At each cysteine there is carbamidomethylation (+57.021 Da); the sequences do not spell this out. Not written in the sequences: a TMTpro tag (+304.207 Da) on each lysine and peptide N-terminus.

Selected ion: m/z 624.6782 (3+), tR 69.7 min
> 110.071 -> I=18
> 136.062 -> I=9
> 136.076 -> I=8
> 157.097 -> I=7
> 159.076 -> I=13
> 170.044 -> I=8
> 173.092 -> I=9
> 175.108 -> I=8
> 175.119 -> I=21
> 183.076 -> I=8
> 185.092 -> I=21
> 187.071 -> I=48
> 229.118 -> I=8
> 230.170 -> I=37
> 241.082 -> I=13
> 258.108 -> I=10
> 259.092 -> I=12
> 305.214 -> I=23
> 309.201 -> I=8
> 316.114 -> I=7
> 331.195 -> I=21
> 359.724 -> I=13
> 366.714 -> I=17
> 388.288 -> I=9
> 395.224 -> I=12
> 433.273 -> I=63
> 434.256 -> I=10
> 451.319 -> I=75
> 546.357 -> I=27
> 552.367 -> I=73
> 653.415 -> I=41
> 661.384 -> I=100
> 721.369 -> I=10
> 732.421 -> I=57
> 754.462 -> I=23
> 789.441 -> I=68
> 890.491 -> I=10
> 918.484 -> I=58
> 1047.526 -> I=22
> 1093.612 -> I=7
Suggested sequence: QLDAGEEATTTK
Conf.: almost certain
Other candidates: none in contention
PTMs: only the fixed ones
Elemental formula: C67[13C]14H136N16[15N]4O29
Precursor mass error: -0.3 ppm
Explained intensity: 75%
Cleavages seen: 11 of 11
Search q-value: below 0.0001
Source protein: Prolyl 4-hydroxylase subunit alpha-2 (P4HA2, O15460)
Location: 195-206
Organism: Homo sapiens
Observed mass: 1871.013 Da
Order not shown by the fragments: none
Identified fragments:
b3: 661.38
y1: 451.32
y2: 552.37
b5: 789.44
b1: 433.27
b6: 918.48
b4: 732.42
internal DA: 187.07
y3: 653.42
b2: 546.36
y4: 754.46
tag ion: 305.21
b7: 1047.53
internal DA-CO: 159.08
internal EE-H2O: 241.08
internal EE: 259.09
a6: 890.49
internal AGE: 258.11
internal AT: 173.09
internal LD: 229.12
internal GEE: 316.11

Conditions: Taxon: Homo sapiens. Cleaved with trypsin. Tandem mass spectra were obtained on Orbitrap Exploris 480 by means of HCD fragmentation.